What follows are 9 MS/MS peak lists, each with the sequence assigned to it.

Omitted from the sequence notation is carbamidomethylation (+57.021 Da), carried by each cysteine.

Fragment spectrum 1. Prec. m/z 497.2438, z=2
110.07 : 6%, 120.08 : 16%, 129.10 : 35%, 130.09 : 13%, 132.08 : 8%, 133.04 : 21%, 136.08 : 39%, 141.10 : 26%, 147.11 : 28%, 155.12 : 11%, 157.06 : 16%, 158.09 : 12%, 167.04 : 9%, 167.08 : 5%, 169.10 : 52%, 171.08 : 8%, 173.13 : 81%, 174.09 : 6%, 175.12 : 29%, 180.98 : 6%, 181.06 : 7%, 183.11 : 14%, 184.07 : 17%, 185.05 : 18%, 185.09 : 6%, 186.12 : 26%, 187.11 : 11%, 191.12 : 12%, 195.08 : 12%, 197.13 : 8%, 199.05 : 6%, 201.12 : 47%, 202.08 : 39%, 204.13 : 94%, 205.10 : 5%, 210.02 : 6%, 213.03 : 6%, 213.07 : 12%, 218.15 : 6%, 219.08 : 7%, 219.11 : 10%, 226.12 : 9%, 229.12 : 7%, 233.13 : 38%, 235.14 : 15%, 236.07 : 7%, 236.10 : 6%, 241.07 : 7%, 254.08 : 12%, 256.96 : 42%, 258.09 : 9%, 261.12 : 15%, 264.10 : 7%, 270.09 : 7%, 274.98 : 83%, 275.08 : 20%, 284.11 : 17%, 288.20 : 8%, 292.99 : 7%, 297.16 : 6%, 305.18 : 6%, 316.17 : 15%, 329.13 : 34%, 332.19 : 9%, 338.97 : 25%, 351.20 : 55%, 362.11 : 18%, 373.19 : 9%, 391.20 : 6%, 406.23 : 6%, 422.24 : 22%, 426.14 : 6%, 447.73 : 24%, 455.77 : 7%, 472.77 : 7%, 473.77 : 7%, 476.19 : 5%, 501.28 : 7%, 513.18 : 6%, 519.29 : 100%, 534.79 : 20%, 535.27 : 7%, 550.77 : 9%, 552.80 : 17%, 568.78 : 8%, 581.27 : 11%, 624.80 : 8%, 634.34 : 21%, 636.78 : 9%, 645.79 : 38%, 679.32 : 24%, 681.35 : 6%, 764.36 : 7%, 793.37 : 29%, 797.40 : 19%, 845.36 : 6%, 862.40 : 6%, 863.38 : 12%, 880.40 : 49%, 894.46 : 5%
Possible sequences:
- LSNCPAFGK [near certain, 99%]
Modified residues: only the fixed ones
Monoisotopic mass: 992.4750 Da
Peaks accounted for: imm F 120.08, y1-H2O 129.10, y1-NH3 130.09, imm C(cam) 133.04, y1 147.11, a2 173.13, b2-H2O 183.11, y2-H2O 186.12, y2-NH3 187.11, b2 201.12, y2 204.13, b3-H2O 297.16, int. PAF 316.17, int. CPA 329.13, y3 351.20, int. SNC 362.11, int. PAFG 373.19, y4 422.24, int. CPAF 476.19, y5 519.29, y6 679.32, y7 793.37, y8-NH3 863.38, y8 880.40

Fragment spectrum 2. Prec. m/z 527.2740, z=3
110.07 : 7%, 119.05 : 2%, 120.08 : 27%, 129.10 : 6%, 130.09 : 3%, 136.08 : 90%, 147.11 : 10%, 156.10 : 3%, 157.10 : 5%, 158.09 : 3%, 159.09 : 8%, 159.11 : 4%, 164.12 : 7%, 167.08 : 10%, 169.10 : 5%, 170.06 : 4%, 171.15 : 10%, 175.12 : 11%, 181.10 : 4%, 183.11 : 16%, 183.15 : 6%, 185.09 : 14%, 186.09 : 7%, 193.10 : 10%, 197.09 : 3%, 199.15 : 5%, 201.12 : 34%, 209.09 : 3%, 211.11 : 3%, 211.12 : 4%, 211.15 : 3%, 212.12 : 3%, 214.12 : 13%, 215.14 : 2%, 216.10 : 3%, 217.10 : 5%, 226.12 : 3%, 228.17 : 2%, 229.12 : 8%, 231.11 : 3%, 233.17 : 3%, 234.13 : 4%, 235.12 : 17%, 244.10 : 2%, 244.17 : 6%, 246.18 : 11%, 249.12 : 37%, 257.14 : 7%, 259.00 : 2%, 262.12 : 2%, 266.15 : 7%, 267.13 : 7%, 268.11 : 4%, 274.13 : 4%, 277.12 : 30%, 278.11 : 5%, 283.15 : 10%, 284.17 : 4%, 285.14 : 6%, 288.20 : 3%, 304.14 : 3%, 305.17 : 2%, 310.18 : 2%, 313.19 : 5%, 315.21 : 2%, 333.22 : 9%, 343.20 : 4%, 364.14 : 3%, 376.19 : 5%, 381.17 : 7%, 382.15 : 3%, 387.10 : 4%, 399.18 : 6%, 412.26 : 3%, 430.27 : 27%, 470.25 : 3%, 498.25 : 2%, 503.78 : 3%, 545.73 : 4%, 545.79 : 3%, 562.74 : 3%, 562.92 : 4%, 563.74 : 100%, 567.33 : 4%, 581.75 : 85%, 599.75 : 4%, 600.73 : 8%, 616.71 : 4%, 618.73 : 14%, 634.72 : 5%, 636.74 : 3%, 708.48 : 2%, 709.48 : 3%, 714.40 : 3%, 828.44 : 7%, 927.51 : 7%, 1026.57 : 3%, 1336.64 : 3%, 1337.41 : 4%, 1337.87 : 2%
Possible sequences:
- GGYFEVVNFHPSVK [near certain, 99%]
Modified residues: none
Monoisotopic mass: 1578.7831 Da
Species: Mytilus galloprovincialis
Peaks accounted for: imm H 110.07, imm F 120.08, y1-H2O 129.10, y1-NH3 130.09, imm Y 136.08, y1 147.11, y2-H2O 228.17, y2 246.18, b3 278.11, y5^2 284.17, int. VVN 313.19, y3-H2O 315.21, y3 333.22, int. FEV 376.19, int. NFH 399.18, y4-H2O 412.26, y4 430.27, int. VNFH 498.25, y5 567.33, y6 714.40, y7 828.44, y8 927.51

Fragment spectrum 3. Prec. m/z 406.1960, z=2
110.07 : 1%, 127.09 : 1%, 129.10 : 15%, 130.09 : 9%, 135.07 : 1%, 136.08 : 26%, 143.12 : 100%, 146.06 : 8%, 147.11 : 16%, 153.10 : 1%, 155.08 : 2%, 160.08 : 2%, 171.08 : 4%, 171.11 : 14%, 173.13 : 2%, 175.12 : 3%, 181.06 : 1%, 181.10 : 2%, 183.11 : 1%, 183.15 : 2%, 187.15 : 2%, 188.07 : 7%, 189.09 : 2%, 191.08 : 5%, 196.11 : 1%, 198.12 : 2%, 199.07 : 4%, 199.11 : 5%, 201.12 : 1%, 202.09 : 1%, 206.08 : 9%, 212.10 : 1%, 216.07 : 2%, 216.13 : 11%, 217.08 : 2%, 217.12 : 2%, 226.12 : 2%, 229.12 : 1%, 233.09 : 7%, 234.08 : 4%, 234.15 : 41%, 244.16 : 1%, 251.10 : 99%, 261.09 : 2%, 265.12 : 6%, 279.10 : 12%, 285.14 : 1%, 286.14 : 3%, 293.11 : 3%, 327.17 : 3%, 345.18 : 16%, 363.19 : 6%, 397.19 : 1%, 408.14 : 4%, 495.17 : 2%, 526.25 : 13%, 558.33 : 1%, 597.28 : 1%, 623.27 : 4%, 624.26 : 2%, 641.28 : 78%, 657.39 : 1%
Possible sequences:
- GIDYESK [near certain, 98%]
Modified residues: none
Monoisotopic mass: 810.3759 Da
Species: Mytilus galloprovincialis
Peaks accounted for: y1-H2O 129.10, y1-NH3 130.09, imm Y 136.08, a2 143.12, y1 147.11, b2-H2O 153.10, b2 171.11, int. ES-CO 189.09, int. ES-H2O 199.07, int. ID-CO 201.12, y2-H2O 216.13, int. ES 217.08, y2-NH3 217.12, int. ID 229.12, y2 234.15, int. DY-CO 251.10, int. YE-CO 265.12, int. DY 279.10, b3 286.14, int. YE 293.11, y3-H2O 345.18, y3 363.19, p-H2O^2 397.19, int. DYE 408.14, int. DYES 495.17, y4 526.25, y5-H2O 623.27, y5-NH3 624.26, y5 641.28

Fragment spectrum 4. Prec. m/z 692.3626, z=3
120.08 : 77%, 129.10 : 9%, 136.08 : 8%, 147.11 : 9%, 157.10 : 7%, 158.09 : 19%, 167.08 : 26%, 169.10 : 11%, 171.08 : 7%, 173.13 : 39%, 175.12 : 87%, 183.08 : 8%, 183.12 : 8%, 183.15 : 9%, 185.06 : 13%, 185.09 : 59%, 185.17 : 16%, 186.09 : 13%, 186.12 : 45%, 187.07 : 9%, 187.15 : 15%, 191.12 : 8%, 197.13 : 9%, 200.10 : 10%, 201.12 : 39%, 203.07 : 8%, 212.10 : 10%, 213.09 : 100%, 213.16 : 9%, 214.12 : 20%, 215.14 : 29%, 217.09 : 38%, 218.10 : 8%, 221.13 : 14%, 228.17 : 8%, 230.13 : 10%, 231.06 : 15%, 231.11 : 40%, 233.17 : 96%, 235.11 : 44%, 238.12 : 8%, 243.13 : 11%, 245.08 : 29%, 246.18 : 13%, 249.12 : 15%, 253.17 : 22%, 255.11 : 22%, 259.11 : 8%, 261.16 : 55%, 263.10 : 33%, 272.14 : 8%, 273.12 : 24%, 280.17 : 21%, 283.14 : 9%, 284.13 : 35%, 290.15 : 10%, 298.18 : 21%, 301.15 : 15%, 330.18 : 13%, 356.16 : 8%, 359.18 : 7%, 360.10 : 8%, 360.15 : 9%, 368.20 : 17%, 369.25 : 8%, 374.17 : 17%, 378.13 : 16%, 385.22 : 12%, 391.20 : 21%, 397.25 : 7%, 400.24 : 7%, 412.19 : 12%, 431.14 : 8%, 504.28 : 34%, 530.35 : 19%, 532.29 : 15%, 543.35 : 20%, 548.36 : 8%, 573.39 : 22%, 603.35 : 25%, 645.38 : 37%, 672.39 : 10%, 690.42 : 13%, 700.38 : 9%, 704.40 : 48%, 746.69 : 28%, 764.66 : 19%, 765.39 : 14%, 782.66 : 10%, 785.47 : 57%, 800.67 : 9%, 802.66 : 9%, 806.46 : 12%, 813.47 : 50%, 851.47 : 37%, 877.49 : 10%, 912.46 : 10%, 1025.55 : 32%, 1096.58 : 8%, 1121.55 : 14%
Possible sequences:
- IFIRDPAPDAQFTVLTDR [near certain, 99%]
Modified residues: none
Monoisotopic mass: 2074.0847 Da
Species: Mytilus galloprovincialis
Peaks accounted for: imm F 120.08, y1-NH3 158.09, y1 175.12, a2 233.17, b2 261.16, y2-H2O 272.14, y2-NH3 273.12, int. DPA 284.13, y2 290.15, y3-NH3 374.17, int. IRD 385.22, y3 391.20, int. PDAQ 412.19, y4 504.28, b4 530.35, int. FIRD 532.29, y5 603.35, b5 645.38, y6 704.40, a7 785.47, b7 813.47, y7 851.47, b9 1025.55, b10 1096.58

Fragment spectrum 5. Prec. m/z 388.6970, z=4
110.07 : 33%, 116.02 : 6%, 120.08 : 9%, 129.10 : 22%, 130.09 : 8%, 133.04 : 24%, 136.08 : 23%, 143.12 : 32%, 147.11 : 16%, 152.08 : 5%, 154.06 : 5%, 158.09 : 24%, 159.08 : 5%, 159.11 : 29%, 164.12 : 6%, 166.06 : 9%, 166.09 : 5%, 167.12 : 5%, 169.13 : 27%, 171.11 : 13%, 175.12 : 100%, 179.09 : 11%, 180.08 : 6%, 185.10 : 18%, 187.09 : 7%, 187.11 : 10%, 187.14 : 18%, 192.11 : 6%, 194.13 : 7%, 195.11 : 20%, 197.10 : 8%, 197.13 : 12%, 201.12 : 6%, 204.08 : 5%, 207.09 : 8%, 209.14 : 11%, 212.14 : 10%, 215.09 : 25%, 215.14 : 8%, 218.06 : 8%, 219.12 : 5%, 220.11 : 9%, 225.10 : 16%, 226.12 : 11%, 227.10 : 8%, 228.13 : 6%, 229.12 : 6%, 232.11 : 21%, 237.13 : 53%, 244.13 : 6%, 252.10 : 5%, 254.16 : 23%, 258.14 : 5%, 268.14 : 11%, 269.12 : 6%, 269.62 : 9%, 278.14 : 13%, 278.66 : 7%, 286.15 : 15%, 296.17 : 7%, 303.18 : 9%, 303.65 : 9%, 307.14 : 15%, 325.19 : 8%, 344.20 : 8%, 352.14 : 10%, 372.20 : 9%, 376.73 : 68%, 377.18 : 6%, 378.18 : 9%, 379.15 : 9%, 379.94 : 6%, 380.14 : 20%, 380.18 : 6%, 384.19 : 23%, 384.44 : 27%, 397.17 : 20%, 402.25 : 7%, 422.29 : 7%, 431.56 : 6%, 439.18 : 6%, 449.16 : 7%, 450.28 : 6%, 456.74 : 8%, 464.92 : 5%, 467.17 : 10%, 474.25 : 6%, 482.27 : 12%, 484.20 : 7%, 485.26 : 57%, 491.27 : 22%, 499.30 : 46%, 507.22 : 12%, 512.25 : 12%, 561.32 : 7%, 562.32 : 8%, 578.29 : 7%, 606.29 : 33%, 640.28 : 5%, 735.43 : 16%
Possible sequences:
- CVHSVGCPRPVQR [near certain, 99%]
Modified residues: only the fixed ones
Monoisotopic mass: 1550.7558 Da
Species: Mytilus galloprovincialis
Peaks accounted for: imm H 110.07, a1 133.04, y1-NH3 158.09, y1 175.12, int. SVG-H2O 226.12, a2 232.11, int. SVG 244.13, y2-NH3 286.15, y2 303.18, int. PVQ 325.19, y6^2 376.73, b3-H2O 379.15, p-H2O^4 384.19, p-NH3^4 384.44, b3 397.17, y3 402.25, y11^3 431.56, int. PRPV 450.28, y7^2 456.74, y4-NH3 482.27, b4 484.20, y8^2 485.26, y4 499.30, b6 640.28, y6-NH3 735.43

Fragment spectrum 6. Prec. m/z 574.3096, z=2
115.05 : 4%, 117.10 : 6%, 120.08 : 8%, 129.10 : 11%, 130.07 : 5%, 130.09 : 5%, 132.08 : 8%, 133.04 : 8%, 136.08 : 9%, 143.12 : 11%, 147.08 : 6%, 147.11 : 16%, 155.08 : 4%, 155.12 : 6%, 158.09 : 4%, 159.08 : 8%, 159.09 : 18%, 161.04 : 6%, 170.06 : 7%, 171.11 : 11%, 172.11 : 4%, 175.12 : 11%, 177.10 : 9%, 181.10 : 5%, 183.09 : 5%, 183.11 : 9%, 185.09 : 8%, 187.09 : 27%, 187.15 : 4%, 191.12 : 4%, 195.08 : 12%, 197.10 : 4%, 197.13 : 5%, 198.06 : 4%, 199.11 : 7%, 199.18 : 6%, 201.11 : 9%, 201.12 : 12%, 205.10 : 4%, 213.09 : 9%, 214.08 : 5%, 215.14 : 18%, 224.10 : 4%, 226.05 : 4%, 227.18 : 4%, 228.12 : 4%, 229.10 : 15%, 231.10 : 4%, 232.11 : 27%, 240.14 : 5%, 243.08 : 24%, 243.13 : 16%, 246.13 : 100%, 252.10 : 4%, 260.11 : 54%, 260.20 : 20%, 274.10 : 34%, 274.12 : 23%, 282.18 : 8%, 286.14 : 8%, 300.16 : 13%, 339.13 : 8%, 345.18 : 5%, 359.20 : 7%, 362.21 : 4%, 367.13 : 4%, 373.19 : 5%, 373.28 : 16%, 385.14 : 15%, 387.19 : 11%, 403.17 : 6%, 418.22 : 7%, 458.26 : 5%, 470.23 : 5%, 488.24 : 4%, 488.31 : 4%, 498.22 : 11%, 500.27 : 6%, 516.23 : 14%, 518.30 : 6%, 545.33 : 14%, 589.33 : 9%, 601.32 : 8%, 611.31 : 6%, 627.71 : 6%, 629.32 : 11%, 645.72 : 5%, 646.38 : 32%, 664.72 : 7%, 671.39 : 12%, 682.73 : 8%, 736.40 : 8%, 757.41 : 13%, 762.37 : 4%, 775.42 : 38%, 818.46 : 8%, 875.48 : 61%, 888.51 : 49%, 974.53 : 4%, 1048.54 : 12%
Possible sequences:
- VCLETGDLLK [near certain, 99%]
Modified residues: only the fixed ones
Monoisotopic mass: 1146.5955 Da
Peaks accounted for: y1-H2O 129.10, y1-NH3 130.09, imm C(cam) 133.04, y1 147.11, a2 232.11, b2 260.11, y2 260.20, int. TGD 274.10, int. GDL 286.14, b3 373.19, y3 373.28, int. TGDL 387.19, y4 488.31, y5 545.33, y6 646.38, y7-H2O 757.41, y7 775.42, y8 888.51, y9 1048.54

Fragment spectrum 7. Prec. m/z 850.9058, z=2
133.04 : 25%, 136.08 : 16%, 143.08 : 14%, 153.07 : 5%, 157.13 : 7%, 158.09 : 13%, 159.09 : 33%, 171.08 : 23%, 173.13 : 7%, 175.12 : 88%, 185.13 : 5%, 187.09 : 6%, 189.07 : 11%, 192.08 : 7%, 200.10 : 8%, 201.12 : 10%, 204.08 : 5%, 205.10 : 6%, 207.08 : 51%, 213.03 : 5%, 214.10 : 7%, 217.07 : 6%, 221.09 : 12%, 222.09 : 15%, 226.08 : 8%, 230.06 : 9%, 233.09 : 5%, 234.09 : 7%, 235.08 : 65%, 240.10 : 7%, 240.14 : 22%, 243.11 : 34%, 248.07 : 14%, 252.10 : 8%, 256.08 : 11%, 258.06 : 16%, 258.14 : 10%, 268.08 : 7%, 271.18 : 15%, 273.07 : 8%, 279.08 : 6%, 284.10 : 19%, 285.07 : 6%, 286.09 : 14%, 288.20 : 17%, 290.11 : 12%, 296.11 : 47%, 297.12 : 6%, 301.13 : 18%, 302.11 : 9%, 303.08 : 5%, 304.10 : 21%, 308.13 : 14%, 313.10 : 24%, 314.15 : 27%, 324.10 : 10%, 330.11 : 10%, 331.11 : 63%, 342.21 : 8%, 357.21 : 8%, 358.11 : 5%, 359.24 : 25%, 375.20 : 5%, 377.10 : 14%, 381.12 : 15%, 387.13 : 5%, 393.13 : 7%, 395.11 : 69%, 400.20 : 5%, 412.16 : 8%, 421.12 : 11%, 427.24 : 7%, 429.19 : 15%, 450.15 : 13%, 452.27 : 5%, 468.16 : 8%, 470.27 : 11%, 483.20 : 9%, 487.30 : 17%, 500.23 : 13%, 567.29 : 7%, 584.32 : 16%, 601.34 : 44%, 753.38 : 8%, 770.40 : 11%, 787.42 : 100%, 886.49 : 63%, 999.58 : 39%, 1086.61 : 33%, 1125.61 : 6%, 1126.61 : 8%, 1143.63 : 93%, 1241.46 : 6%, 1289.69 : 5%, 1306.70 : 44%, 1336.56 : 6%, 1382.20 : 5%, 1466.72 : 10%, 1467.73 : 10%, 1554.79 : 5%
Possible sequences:
- M[Oxidation]SCYGSLVWNQAIR [near certain, 99%]
Modified residues: oxidation on M1
Monoisotopic mass: 1699.7810 Da
Species: Mytilus galloprovincialis
Peaks accounted for: imm C(cam) 133.04, imm Y 136.08, int. AI-CO 157.13, y1-NH3 158.09, imm W 159.09, b2-CH4SO 171.08, int. SL-CO 173.13, y1 175.12, int. AI 185.13, int. QA 200.10, int. SL 201.12, a2 207.08, b2-H2O 217.07, int. YG 221.09, int. SC-H2O 230.06, b2 235.08, int. GSL-H2O 240.14, int. NQ 243.11, int. SC 248.07, int. GSL 258.14, y2-NH3 271.18, y2 288.20, int. YGS-H2O 290.11, int. CY-CO 296.11, int. WN 301.13, int. YGS 308.13, int. NQA 314.15, int. CY 324.10, b3-CH4SO 331.11, y3-NH3 342.21, int. GSLV 357.21, y3 359.24, b3-H2O 377.10, int. CYG 381.12, b3 395.11, int. WNQ 429.19, int. SCYG 468.16, y4-NH3 470.27, y4 487.30, int. WNQA 500.23, y5-NH3 584.32, y5 601.34, y6-NH3 770.40, y6 787.42, y7 886.49, y8 999.58, y9 1086.61, y10-NH3 1126.61, y10 1143.63, y11 1306.70, y12 1466.72, y12 iso1 1467.73

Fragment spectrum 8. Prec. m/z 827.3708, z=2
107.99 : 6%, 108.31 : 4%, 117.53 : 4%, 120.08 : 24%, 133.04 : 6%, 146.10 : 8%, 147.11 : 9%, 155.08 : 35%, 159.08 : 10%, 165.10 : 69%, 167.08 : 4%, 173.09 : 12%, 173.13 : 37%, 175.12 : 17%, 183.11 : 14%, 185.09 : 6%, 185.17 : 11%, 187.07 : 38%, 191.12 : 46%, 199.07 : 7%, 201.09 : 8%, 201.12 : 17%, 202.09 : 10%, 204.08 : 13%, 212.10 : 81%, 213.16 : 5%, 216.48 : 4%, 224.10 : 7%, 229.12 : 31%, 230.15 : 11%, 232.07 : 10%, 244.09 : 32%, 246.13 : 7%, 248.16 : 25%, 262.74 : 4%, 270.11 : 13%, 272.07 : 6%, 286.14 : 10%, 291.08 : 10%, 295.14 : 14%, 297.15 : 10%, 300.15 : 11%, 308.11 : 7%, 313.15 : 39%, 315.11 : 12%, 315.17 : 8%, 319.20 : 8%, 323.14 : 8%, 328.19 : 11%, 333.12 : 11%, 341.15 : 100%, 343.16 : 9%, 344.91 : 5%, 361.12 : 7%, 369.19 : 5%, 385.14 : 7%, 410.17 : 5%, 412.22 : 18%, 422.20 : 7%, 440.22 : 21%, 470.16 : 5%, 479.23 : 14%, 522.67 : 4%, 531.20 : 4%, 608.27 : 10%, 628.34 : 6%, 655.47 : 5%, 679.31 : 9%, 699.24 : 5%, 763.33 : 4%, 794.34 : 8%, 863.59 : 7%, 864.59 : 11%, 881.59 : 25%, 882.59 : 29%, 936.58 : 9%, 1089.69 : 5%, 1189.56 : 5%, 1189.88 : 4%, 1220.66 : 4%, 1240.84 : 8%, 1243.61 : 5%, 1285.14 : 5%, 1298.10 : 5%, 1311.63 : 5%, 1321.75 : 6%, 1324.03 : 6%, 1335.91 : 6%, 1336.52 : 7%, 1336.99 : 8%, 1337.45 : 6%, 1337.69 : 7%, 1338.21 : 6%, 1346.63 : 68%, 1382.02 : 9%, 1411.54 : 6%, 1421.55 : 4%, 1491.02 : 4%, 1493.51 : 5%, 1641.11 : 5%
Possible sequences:
- FCPGGEVIDAECATK [very likely, 90%]
Modified residues: only the fixed ones
Monoisotopic mass: 1652.7174 Da
Species: Mytilus galloprovincialis
Peaks accounted for: imm F 120.08, imm C(cam) 133.04, y1 147.11, y2-H2O 230.15, y2 248.16, b2 308.11, y3 319.20, y4 479.23, y5 608.27, y6 679.31, y7 794.34, y13 1346.63

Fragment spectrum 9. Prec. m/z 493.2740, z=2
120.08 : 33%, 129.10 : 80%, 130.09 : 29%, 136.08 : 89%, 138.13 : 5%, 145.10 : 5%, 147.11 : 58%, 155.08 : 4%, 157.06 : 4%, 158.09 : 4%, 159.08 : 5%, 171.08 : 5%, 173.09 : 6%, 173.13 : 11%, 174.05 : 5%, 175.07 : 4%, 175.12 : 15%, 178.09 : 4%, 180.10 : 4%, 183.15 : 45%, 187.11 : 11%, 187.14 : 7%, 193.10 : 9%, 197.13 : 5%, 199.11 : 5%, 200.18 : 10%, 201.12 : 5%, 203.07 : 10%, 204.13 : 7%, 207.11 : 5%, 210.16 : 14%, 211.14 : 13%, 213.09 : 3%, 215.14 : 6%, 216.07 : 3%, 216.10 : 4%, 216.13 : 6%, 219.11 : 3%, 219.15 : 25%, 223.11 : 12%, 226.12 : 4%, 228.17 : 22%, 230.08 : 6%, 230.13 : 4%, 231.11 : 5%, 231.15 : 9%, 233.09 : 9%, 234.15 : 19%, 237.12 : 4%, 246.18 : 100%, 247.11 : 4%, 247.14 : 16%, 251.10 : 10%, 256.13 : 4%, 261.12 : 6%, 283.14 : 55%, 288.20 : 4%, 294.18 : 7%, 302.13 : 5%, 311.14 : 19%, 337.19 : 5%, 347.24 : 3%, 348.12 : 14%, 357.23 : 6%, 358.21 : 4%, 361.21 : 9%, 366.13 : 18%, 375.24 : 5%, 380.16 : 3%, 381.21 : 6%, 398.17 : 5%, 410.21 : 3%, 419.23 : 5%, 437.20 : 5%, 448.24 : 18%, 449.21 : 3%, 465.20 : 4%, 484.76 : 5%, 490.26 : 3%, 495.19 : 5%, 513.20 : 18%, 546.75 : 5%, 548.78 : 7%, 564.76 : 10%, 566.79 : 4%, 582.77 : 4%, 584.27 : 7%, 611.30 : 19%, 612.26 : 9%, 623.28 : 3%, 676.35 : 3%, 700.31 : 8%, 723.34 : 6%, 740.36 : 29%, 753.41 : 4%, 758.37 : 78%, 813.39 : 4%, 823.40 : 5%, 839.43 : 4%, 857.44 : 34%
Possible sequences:
- KVFYSDVK [near certain, 99%]
Modified residues: none
Monoisotopic mass: 984.5280 Da
Species: Mytilus galloprovincialis
Peaks accounted for: imm F 120.08, y1-H2O 129.10, y1-NH3 130.09, imm Y 136.08, y1 147.11, int. SD-CO 175.07, a2 200.18, int. SD 203.07, b2-H2O 210.16, b2-NH3 211.14, int. VF-CO 219.15, int. YS-CO 223.11, b2 228.17, int. YS-H2O 233.09, y2 246.18, int. VF 247.14, int. YS 251.10, int. FY-CO 283.14, int. SDV 302.13, int. FY 311.14, a3 347.24, int. YSD-H2O 348.12, b3-H2O 357.23, b3-NH3 358.21, y3 361.21, int. YSD 366.13, b3 375.24, int. FYS-H2O 380.16, int. FYS 398.17, int. VFY 410.21, y4 448.24, int. YSDV 465.20, p-NH3^2 484.76, int. FYSD 513.20, y5 611.30, b6-NH3 723.34, b6 740.36, y6 758.37, b7 839.43, y7 857.44

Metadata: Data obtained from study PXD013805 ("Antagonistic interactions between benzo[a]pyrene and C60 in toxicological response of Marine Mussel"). The sample analysed here came from Mytilus galloprovincialis. Marine mussels were exposed for 3 days to benzo[a]pyrene, fullerene (nC60) or mixtures of benzo[a]pyrene with 1 mg/L nC60, against a DMSO vehicle control, to study the interaction of the two contaminants. Label-free shotgun proteomics of digestive gland tissue (3 pooled mussels per replicate) was used alongside DNA damage biomarkers and chemical uptake measurements. The enzyme used for digestion was trypsin. Instrument: LTQ Orbitrap Velos.